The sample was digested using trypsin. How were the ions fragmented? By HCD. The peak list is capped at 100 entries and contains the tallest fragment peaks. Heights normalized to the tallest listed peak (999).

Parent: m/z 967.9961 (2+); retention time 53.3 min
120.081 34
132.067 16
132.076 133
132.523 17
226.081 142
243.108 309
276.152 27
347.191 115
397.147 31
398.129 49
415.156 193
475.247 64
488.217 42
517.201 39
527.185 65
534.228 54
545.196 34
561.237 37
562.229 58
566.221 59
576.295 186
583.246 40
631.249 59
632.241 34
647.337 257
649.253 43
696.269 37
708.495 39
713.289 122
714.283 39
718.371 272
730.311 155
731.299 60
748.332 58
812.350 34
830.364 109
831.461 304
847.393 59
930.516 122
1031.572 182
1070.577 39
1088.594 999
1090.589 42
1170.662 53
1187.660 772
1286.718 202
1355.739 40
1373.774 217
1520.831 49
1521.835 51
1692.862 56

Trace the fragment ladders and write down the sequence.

A neutral mass of 1933.978 Da follows from the precursor at m/z 967.9961 with charge 2+.

In the y series, reading runs from the C-terminus and begins at water plus a proton (19.018):
y2 276.152: +257.134 = possibly A + W, or E + K, or R + T
y3 347.191: +71.039 = A
y4 475.247: +128.056 = Q
y5 576.295: +101.048 = T
y6 647.337: +71.042 = A
y7 718.371: +71.034 = A
y8 831.461: +113.090 = L/I
y9 930.516: +99.055 = V
y10 1031.572: +101.056 = T
y11 1088.594: +57.022 = G
y12 1187.660: +99.066 = V
y13 1286.718: +99.058 = V
y15 1520.831: +234.113 = possibly A + Y, or F + S, or H + P
y17 1692.862: +172.031 = possibly D + G
Going from the last y ion to the whole peptide (MH+): 242.12 = possibly E + L/I, or K + N

b series | from N-terminus | start H+ (1.007):
b2 243.108: +242.101 = possibly N + Q
b4 415.156: +172.048 = possibly D + G
b5 562.229: +147.073 = F
b6 649.253: +87.024 = S
b7 748.332: +99.079 = V
b8 847.393: +99.061 = V

Together the steps give <gap 242.101><gap 172.048>FSVVGTVLAATQA<gap 257.134>, with each open stretch written as its mass. Read L as L or I.

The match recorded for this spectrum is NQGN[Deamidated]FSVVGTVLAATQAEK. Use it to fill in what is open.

242.101 Da is NQ, whose residues add up to 242.102.
172.048 Da is GN[Deamidated], whose residues add up to 172.048.
257.134 Da is EK, whose residues add up to 257.138.
The peptide's calculated mass is 1933.975 Da.

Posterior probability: 0.99
Ions assigned: [(1088.594, "y11+"), (1187.660, "y12+"), (243.108, "b2+"), (831.461, "y8+"), (718.371, "y7+"), (647.337, "y6+"), (1373.774, "y14+"), (1286.718, "y13+"), (415.156, "b4+"), (576.295, "y5+"), (1031.572, "y10+"), (730.311, "b7-H2O+"), (226.081, "b2-NH3+"), (930.516, "y9+"), (347.191, "y3+"), (830.364, "b8-NH3+"), (475.247, "y4+"), (731.299, "b7-NH3+"), (631.249, "b6-H2O+"), (847.393, "b8+"), (748.332, "b7+"), (562.229, "b5+"), (1692.862, "y17+"), (534.228, "a5+"), (1521.835, "y15+ M+1"), (398.129, "b4-NH3+"), (1520.831, "y15+"), (649.253, "b6+"), (1355.739, "y14-H2O+"), (1070.577, "y11-H2O+"), (632.241, "b6-NH3+"), (120.081, "F immonium"), (545.196, "b5-NH3+"), (397.147, "b4-H2O+"), (276.152, "y2+")]